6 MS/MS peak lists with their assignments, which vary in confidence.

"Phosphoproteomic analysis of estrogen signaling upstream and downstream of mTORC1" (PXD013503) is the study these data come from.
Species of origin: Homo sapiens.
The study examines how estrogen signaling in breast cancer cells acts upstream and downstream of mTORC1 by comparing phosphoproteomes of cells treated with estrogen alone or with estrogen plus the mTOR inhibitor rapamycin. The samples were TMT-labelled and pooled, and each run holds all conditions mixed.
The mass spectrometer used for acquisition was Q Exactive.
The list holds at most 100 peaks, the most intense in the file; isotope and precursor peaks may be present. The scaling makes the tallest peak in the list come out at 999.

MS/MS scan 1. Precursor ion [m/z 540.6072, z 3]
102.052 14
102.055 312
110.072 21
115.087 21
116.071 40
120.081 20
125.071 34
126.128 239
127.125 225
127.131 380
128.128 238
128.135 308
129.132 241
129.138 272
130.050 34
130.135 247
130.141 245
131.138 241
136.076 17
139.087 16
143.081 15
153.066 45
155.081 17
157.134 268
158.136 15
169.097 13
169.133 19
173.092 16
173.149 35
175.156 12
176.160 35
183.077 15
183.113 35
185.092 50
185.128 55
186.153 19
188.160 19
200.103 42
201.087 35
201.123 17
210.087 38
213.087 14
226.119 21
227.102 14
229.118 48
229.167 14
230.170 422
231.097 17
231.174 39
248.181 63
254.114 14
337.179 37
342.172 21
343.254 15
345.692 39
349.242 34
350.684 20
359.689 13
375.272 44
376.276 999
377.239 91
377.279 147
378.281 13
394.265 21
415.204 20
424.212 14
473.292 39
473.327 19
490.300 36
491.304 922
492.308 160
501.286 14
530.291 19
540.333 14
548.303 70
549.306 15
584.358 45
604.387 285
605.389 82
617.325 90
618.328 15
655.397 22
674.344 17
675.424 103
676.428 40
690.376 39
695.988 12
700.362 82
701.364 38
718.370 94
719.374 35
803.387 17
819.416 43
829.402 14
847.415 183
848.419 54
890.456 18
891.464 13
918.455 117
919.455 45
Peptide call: (+229.16)-FNGST(+79.97)EALDK(+229.16), 0.75 or (+229.16)-FNGS(+79.97)TEALDK(+229.16), 0.20
Peak labels, taking the likeliest candidate: imm E = 102.06, imm F = 120.08, reporter ion = 126.13, reporter ion = 127.13, reporter ion = 127.13, reporter ion = 128.13, reporter ion = 128.14, reporter ion = 129.13, reporter ion = 129.14, reporter ion = 130.14, reporter ion = 130.14, reporter ion = 131.14, int. AL-CO = 157.13, int. AL-CO iso1 = 158.14, int. EA-CO = 173.09, int. EA-H2O = 183.08, int. AL = 185.13, int. EA = 201.09, int. LD-CO = 201.12, int. LD = 229.12, intact tag = 230.17, intact tag iso1 = 231.17, a1 = 349.24, y1 = 376.28, b1 = 377.24, y1 iso1 = 377.28, y1 iso2 = 378.28, y2-H2O = 473.29, y2 = 491.30, y2 iso1 = 492.31, b3-H2O = 530.29, b3 = 548.30, b3 iso1 = 549.31, y3 = 604.39, y3 iso1 = 605.39, b4-H2O = 617.33, b4-H2O iso1 = 618.33, y4 = 675.42, y4 iso1 = 676.43, b5-H3PO4 = 718.37, b5-H3PO4 iso1 = 719.37, b6-H3PO4 = 847.42, b6-H3PO4 iso1 = 848.42, b7-H3PO4 = 918.46, b7-H3PO4 iso1 = 919.46

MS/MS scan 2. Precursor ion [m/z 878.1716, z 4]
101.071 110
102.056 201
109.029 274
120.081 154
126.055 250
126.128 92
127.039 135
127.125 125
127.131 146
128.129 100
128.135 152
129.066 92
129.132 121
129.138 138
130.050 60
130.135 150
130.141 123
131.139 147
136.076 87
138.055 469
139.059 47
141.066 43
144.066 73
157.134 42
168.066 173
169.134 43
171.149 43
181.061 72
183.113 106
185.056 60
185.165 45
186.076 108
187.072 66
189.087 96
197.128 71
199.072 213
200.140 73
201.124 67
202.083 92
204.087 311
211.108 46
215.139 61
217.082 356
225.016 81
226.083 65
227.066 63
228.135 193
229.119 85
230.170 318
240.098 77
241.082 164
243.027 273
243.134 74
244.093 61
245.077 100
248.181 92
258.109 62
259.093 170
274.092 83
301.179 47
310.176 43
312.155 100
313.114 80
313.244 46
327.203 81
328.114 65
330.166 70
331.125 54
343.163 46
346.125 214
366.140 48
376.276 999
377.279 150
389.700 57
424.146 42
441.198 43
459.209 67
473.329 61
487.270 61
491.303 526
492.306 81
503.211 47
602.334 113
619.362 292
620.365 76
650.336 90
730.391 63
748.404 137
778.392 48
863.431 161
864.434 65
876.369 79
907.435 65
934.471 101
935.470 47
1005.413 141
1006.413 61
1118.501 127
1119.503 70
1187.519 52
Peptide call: none found

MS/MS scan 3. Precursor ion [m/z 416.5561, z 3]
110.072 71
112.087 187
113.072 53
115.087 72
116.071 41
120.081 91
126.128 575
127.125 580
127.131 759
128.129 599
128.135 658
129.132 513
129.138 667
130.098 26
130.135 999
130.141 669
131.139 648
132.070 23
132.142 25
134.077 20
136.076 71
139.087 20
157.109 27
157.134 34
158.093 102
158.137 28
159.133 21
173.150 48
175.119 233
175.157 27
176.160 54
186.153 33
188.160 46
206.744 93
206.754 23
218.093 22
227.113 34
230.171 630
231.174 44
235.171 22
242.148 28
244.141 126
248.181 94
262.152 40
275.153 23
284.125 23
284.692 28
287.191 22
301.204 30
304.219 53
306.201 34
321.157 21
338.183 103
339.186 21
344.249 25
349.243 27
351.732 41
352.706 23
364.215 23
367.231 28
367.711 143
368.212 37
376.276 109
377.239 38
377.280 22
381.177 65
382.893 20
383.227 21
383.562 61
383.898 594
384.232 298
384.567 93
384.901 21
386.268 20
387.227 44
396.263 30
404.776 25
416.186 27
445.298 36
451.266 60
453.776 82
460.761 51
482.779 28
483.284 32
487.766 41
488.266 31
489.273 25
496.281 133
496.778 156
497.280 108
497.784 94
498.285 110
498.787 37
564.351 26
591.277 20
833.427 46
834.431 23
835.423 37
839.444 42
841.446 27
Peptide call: no peptide assigned

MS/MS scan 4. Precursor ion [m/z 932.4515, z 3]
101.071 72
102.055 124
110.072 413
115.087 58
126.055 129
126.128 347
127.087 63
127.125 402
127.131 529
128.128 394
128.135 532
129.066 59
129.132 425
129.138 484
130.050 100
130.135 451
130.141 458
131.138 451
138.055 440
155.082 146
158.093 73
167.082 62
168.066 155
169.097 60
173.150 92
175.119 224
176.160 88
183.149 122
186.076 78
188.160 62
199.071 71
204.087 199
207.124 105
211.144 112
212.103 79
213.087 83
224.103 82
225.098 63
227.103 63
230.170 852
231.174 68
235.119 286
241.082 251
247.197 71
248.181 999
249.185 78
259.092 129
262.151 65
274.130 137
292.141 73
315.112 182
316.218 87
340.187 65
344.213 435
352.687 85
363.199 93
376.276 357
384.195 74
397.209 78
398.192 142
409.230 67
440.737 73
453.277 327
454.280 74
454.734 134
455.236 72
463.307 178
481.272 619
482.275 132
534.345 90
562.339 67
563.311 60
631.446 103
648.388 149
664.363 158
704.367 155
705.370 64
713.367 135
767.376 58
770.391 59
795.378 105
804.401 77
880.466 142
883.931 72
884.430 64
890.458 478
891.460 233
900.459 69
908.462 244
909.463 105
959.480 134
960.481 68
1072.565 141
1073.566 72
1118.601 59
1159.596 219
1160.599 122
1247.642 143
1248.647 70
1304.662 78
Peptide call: (+229.16)-NHPGC(+57.02)IPLEGPHSIS(+79.97)PETTVTSR, 0.98
Backbone bonds with an ion: 14 of 22; Order not fixed by the main ion series: P3-C5, P7-L8, P11-S15, T19-V20
Peak labels: imm E = 102.06, imm H = 110.07, reporter ion = 126.13, reporter ion = 127.13, reporter ion = 127.13, reporter ion = 128.13, reporter ion = 128.14, reporter ion = 129.13, reporter ion = 129.14, reporter ion = 130.14, reporter ion = 130.14, reporter ion = 131.14, y1-NH3 = 158.09, y1 = 175.12, intact tag = 230.17, intact tag iso1 = 231.17, y2 = 262.15, int. HPG = 292.14, int. PGC(+57.02) = 315.11, a1 = 316.22, int. PLE = 340.19, b1 = 344.21, y3 = 363.20, y7++ = 397.21, b5++ = 398.19, a2 = 453.28, a2 iso1 = 454.28, b6++ = 454.73, b6++ iso1 = 455.24, b2 = 481.27, b2 iso1 = 482.28, y5 = 563.31, y6 = 664.36, a5 = 767.38, b5 = 795.38, b13-H2O++ = 804.40, a6 = 880.47, y8 = 890.46, y8 iso1 = 891.46, b6 = 908.46, b6 iso1 = 909.46, y9-H3PO4 = 959.48, y9-H3PO4 iso1 = 960.48, y10-H3PO4 = 1072.57, y10-H3PO4 iso1 = 1073.57, b8 = 1118.60, y11-H3PO4 = 1159.60, y11-H3PO4 iso1 = 1160.60, b9 = 1247.64, b9 iso1 = 1248.65, b10 = 1304.66

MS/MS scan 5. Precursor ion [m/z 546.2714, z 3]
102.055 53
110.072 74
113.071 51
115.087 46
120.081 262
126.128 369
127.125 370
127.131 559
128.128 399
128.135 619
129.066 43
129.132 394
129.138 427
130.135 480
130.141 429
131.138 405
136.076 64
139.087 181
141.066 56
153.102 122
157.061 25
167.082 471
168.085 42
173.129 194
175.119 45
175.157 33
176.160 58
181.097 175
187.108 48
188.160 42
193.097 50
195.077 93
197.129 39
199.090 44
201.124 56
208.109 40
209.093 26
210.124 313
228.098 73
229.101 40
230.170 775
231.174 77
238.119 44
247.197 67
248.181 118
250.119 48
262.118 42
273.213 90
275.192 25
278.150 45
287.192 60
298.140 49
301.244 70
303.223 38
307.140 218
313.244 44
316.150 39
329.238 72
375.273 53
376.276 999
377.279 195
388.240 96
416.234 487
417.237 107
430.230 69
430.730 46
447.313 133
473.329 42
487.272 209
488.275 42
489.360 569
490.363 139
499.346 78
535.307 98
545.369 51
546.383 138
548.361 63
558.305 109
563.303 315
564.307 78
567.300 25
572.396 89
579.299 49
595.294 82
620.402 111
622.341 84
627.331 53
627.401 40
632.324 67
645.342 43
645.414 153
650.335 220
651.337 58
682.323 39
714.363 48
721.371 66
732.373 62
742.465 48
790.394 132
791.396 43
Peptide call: no confident match

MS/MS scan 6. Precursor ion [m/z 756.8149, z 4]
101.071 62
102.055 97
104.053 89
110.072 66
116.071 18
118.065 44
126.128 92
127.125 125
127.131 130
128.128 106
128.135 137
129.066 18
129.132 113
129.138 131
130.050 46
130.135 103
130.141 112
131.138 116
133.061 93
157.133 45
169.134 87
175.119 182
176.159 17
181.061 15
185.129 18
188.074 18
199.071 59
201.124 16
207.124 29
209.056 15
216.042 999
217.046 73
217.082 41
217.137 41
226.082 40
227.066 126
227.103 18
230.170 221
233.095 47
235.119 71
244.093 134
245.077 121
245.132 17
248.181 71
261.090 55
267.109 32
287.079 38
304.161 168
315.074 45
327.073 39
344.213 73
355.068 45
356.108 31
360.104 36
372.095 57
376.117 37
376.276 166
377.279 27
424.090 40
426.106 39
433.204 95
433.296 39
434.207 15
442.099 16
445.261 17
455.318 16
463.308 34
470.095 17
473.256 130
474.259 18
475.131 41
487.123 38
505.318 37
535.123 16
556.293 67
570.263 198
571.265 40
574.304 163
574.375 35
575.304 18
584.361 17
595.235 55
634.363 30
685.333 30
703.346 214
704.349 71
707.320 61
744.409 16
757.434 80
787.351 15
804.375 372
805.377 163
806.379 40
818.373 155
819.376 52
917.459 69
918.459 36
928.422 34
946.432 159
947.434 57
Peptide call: (+229.16)-NETEDQY(+79.97)ALMEDEDDLPHHEER, 0.99
Backbone bonds with an ion: 13 of 21; Order not fixed by the main ion series: Y7-D15
Peak labels: imm Q = 101.07, imm E = 102.06, imm M = 104.05, imm H = 110.07, reporter ion = 126.13, reporter ion = 127.13, reporter ion = 127.13, reporter ion = 128.13, reporter ion = 128.14, reporter ion = 129.13, reporter ion = 129.14, reporter ion = 130.14, reporter ion = 130.14, reporter ion = 131.14, y1 = 175.12, imm Y(ph) = 216.04, imm Y(ph) iso1 = 217.05, intact tag = 230.17, y2 = 304.16, b1 = 344.21, int. DED = 360.10, int. MED = 376.12, y3 = 433.20, y3 iso1 = 434.21, a2 = 445.26, b2 = 473.26, b2 iso1 = 474.26, int. DEDD = 475.13, int. DQY(+79.97) = 487.12, b3-H2O = 556.29, y4 = 570.26, y4 iso1 = 571.27, b3 = 574.30, b3 iso1 = 575.30, b4-H2O = 685.33, b4 = 703.35, b4 iso1 = 704.35, y5 = 707.32, y6-NH3 = 787.35, y6 = 804.38, y6 iso1 = 805.38, y6 iso2 = 806.38, b5 = 818.37, b5 iso1 = 819.38, y7 = 917.46, y7 iso1 = 918.46, b6-H2O = 928.42, b6 = 946.43, b6 iso1 = 947.43